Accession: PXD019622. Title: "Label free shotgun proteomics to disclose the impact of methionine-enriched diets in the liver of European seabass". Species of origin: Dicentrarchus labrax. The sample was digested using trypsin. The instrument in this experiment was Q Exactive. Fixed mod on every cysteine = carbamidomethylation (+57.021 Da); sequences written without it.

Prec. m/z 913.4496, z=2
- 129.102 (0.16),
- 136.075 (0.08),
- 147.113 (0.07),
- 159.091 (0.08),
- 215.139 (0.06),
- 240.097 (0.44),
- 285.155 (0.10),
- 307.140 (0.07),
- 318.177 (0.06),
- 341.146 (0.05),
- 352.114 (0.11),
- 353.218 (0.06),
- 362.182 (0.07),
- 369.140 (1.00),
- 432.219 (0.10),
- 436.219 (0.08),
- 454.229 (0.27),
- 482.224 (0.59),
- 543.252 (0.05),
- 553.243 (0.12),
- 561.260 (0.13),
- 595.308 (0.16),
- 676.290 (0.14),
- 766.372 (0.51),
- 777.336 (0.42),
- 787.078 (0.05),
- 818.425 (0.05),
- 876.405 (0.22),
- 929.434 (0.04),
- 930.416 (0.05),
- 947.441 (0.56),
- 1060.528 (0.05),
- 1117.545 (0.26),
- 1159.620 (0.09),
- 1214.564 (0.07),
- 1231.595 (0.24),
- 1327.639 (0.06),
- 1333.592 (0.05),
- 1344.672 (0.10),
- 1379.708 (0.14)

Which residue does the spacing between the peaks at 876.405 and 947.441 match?
A gap of 71.036 fits alanine (A), residue mass 71.037.

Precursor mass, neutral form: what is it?
The calculation (m/z − 1.00728) × 2 returns 1824.885 Da.

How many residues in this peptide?
Its length is 17 residues.

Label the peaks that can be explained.
147.113 (y1), 318.177 (y3), 432.219 (y4), 561.260 (y5), 676.290 (y6), 777.336 (y7), 876.405 (y8), 947.441 (y9), 1060.528 (y10), 1117.545 (y11), 1231.595 (y12), 1344.672 (y13), 240.097 (b2), 369.140 (b3), 482.224 (b4), 595.308 (b5), 766.372 (b7), 129.102 (y1-H2O), 543.252 (y5-H2O), 929.434 (y9-H2O), 930.416 (y9-NH3), 1214.564 (y12-NH3), 1327.639 (y13-NH3), 352.114 (b3-NH3), 341.146 (a3), 454.229 (a4), 285.155 (internal LNG)

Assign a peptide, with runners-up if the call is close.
{"(pyro)-QQEILNGIAVTDENGNK": 0.99}

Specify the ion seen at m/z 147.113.
You are looking at y1 at m/z 147.113, which corresponds to the last residue (K), charge 1+.

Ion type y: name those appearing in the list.
y1, y3, y4, y5, y6, y7, y8, y9, y10, y11, y12 and y13.

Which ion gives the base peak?
m/z 369.140 = b3; the first 3 residues (QQE), charge 1+.